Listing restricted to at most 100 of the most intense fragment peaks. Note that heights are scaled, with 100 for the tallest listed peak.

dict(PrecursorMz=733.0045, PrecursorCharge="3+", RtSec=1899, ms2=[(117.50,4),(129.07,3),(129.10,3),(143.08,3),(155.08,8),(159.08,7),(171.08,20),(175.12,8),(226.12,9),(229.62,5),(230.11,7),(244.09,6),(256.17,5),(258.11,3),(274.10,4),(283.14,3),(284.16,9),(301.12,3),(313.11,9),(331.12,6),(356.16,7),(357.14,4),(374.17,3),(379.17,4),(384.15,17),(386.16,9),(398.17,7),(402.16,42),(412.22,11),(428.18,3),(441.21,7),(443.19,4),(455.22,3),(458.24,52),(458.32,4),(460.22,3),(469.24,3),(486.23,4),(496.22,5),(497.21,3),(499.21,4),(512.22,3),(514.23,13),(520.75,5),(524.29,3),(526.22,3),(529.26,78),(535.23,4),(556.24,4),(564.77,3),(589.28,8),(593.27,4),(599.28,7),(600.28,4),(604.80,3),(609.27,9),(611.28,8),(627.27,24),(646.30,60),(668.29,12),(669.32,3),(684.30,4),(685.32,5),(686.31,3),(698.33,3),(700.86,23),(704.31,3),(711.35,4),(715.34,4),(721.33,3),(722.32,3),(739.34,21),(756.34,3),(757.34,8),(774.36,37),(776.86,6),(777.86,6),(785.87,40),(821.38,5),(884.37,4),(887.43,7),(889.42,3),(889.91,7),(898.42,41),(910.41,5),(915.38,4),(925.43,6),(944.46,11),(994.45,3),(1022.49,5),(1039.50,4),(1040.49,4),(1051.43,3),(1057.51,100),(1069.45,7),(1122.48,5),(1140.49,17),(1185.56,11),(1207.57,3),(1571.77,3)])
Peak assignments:
175.12: y1
458.24: y4
229.62: y4²⁺
589.28: y5
646.30: y6
774.36: y7
887.43: y8
944.46: y9
1057.51: y10
529.26: y10²⁺
564.77: y11²⁺
1185.56: y12
785.87: y16²⁺
821.38: y17²⁺
898.42: y19²⁺
274.10: b3
331.12: b4
402.16: b5
499.21: b6
556.24: b7
627.27: b8
884.37: b11
1069.45: b13
1140.49: b14
441.21: y4-NH3
756.34: y7-H2O
1039.50: y10-H2O
1040.49: y10-NH3
520.75: y10-NH3²⁺
776.86: y16-H2O²⁺
889.42: y19-H2O²⁺
889.91: y19-NH3²⁺
925.43: y20-NH3²⁺
313.11: b4-H2O
384.15: b5-H2O
609.27: b8-H2O
722.32: b9-H2O
1122.48: b14-H2O
374.17: a5
599.28: a8
129.07: int GA
143.08: int P(+15.99)G-CO
155.08: int PG
159.08: int TG
171.08: int P(+15.99)G
226.12: int GAP
230.11: int TGA
258.11: int P(+15.99)GS
283.14: int GAPG
284.16: int P(+15.99)GL
386.16: int P(+15.99)GSQ
412.22: int P(+15.99)GLQ
443.19: int P(+15.99)GSQG
469.24: int P(+15.99)GLQG
514.23: int P(+15.99)GSQGA
Peptide call: GDTGAPGAP(+15.99)GSQGAP(+15.99)GLQGMPGER
Probability correct: 0.75
Neutral mass: 2195.992 Da

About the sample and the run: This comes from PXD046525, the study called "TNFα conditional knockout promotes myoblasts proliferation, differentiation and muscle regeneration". Sample organism: Mus musculus. Recorded for this sample: material: primary myoblasts; genotype: floxed control (Tnf flox); time: 2 days differentiation; extract: nuclear protein fraction. Proteolytic enzyme: trypsin. Mass spectrometer: Orbitrap Exploris 480. Fragmentation method: HCD.